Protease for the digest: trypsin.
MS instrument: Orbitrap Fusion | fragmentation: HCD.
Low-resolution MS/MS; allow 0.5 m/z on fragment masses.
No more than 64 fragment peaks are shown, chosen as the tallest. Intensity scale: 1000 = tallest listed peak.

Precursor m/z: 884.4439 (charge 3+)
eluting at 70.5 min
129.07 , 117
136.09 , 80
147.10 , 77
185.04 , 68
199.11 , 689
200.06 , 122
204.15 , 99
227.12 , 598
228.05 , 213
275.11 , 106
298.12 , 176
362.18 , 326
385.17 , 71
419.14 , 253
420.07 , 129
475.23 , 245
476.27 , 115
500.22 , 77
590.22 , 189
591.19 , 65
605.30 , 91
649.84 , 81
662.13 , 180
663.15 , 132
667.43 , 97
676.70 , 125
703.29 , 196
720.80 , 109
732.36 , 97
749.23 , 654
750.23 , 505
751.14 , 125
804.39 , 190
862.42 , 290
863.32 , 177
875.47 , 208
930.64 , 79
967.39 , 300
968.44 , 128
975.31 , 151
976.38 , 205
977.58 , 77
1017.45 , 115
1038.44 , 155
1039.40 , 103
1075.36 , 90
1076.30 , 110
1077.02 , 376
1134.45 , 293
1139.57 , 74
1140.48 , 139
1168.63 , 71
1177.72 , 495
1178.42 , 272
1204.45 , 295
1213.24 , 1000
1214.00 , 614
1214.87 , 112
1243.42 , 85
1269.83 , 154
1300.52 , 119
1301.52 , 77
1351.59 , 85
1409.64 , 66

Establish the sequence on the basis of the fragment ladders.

Precursor: m/z 884.4439; charge: 3+; neutral mass: 2650.310 Da.

y ladder as read from the C-terminus, with water plus a proton (19.018) as the base:
y1 147.10: +128.08 = K/Q
y2 204.15: +57.05 = G
y3 275.11: +70.96 = A
y4 362.18: +87.07 = S
y5 475.23: +113.05 = L/I
y6 590.22: +114.99 = D
y7 703.29: +113.07 = L/I
y8 804.39: +101.10 = T
y9 967.39: +163.00 = Y
y10 1038.44: +71.05 = A
y11 1139.57: +101.13 = T
y13 1351.59: +212.02 = a gap consistent with D + P, or L/I + V
Beyond the last y ion, up to the whole peptide (MH+): 1299.73 = residues left unassigned

Take a proton (1.007) as the start and read the b series from the N-terminus:
b2 227.12: +226.11 = a gap consistent with E + P, or L/I + L/I
b3 298.12: +71.00 = A
b4 385.17: +87.05 = S
b5 500.22: +115.05 = D
b? 1243.42: +743.20 = residues left unassigned
b? 1300.52: +57.10 = G

From these steps alone: [gap 226.11]ASD[gap 743.20]G[gap 212.02]TAYTLDLSAG(K/Q). Any L could be I.

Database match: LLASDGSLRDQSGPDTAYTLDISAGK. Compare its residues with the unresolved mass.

LL accounts for the 226.11 gap (calc. 226.168).
GSLRDQS accounts for the 743.20 gap (calc. 743.356).
PD accounts for the 212.02 gap (calc. 212.080).
Total: 2650.309 Da calculated, 2650.310 Da from the precursor.

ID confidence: firm
Annotated peaks:
129.07: y1-H2O
136.09: immonium Y
147.10: y1
199.11: a2
204.15: y2
227.12: b2
275.11: y3
298.12: b3
362.18: y4
385.17: b4
475.23: y5
500.22: b5
590.22: y6
591.19: y6+i
667.43: y13-H2O²⁺
676.70: y13²⁺
703.29: y7
804.39: y8
967.39: y9
968.44: y9+i
975.31: b19²⁺
1038.44: y10
1039.40: y10+i
1077.02: y21²⁺
1134.45: y22²⁺
1139.57: y11
1168.63: y23-H2O²⁺
1177.72: y23²⁺
1213.24: y24²⁺
1243.42: b12
1269.83: y25²⁺
1300.52: b13
1301.52: b13+i
1351.59: y13